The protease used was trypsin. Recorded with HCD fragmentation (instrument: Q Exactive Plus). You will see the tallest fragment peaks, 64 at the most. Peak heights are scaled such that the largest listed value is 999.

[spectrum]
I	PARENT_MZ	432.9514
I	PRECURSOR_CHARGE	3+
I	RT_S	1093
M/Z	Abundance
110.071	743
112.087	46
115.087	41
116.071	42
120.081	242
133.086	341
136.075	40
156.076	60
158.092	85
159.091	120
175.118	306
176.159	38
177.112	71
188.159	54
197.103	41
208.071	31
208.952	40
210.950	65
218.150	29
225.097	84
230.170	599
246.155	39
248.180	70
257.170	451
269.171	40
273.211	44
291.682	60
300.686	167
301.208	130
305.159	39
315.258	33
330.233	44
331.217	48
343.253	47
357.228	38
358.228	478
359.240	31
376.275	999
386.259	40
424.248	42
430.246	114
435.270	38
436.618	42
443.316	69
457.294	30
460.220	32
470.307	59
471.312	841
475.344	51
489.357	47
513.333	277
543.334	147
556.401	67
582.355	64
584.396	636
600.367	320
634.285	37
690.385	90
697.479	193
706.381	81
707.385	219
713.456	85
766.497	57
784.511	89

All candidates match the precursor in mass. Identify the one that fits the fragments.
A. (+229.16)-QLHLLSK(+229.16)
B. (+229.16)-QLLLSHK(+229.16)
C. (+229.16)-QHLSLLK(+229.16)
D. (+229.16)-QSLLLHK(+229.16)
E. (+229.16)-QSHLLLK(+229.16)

Option: B; peptide: (+229.16)-QLLLSHK(+229.16). Matching the b and y ions to the spectrum gives 4 for A, 12 for B, 4 for C, 6 for D and 4 for E.

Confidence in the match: 99%
Fragment annotation: 110.071 is Imm-H, 197.103 is int. SH-CO, 225.097 is int. SH, 230.170 is tag ion, 257.170 is y2^2, 291.682 is y3-H2O^2, 300.686 is y3^2, 330.233 is a1, 357.228 is y4^2, 358.228 is b1, 376.275 is y1, 443.316 is a2, 470.307 is y6^2, 471.312 is b2, 513.333 is y2, 556.401 is a3, 582.355 is y3-H2O, 584.396 is b3, 600.367 is y3, 697.479 is b4, 766.497 is b5-H2O, 784.511 is b5